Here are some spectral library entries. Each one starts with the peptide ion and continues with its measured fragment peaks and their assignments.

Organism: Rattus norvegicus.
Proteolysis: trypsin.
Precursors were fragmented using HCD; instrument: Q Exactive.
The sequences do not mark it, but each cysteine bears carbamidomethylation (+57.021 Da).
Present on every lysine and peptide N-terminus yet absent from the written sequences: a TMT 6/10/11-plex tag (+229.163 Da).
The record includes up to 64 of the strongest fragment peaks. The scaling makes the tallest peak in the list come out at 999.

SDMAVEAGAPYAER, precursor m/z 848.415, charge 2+
110.07(64) | 115.09(89) | 158.09(64) [y1-NH3] | 169.52(53) | 173.15(59) | 175.12(999) [y1] | 186.15(57) | 220.07(57)
230.17(949) [intact tag] | 233.13(221) [internal PY-CO] | 245.56(52) | 261.12(247) [internal PY] | 289.21(106) [a1] | 301.24(115) | 317.20(107) [b1] | 329.24(471)
332.16(304) [internal APY] | 360.24(71) | 372.79(59) | 385.74(53) | 397.68(58) | 398.92(50) | 400.72(82) | 400.74(81)
400.76(78) | 431.71(88) | 432.23(765) [b2] | 442.32(255) | 445.31(53) | 458.80(53) | 470.93(63) | 471.07(58)
492.79(64) | 523.17(59) | 525.21(53) | 529.35(68) | 563.27(400) [b3] | 600.39(80) | 606.31(124) [a4] | 618.29(247) [y5-NH3]
634.31(542) [b4] | 705.38(108) [a5] | 715.42(264) | 733.37(413) [b5] | 763.37(131) [y7] | 817.64(59) | 820.39(63) | 834.41(357) [y8]
862.41(380) [b6] | 947.30(63) | 963.45(435) [y9] | 990.48(512) [b8] | 1061.51(523) [b9] | 1133.56(235) [y11] | 1264.60(440) [y12] | 1271.14(61)
1379.63(192) [y13] | 1448.62(66) | 1466.65(106) | 1523.67(118) | 1538.68(378) | 1540.68(395)
Certainty: 99%